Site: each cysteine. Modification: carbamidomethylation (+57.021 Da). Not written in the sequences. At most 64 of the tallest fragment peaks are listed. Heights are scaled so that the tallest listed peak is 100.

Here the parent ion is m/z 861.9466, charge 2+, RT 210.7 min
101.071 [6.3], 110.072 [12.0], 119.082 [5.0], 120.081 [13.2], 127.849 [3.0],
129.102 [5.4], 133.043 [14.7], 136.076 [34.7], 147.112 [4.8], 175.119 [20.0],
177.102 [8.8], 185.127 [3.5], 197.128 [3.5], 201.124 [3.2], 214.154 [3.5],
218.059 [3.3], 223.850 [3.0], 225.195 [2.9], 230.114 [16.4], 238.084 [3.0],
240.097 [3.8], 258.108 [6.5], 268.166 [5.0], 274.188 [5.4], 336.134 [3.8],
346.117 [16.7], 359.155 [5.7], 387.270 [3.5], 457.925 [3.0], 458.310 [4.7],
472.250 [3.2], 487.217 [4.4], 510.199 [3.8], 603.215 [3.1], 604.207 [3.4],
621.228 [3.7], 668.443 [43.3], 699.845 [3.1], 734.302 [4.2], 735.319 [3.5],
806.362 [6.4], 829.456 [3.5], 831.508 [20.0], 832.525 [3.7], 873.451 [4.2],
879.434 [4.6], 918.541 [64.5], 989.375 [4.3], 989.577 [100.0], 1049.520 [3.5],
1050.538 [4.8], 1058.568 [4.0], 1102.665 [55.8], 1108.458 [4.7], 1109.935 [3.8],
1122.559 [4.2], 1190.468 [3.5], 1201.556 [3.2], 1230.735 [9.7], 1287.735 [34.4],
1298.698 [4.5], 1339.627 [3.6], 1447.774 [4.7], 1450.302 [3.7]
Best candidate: SSTCGQLASYPLALVR, probability 0.95; else SSTCGQIASYPLALVR, probability 0.05
I/L variants: identical fragment masses.
Backbone bonds with an ion: 12 of 15 | Observed mass: 1721.879 Da
Peak labels, assuming the first: imm(Q) = 101.071; imm(C(cam)) = 133.043; imm(Y) = 136.076; y1 = 175.119; int(LA) = 185.127; int(CG) = 218.059; b3-H2O = 258.108; y2 = 274.188; int(CGQ) = 346.117; y3 = 387.270; y4 = 458.310; b6-H2O = 603.215; b6-NH3 = 604.207; b6 = 621.228; y6 = 668.443; y7 = 831.508; y8 = 918.541; y9 = 989.577; y10 = 1102.665; y11 = 1230.735; y12 = 1287.735; y13 = 1447.774

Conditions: The sample comes from Homo sapiens. Peptides were fragmented with HCD.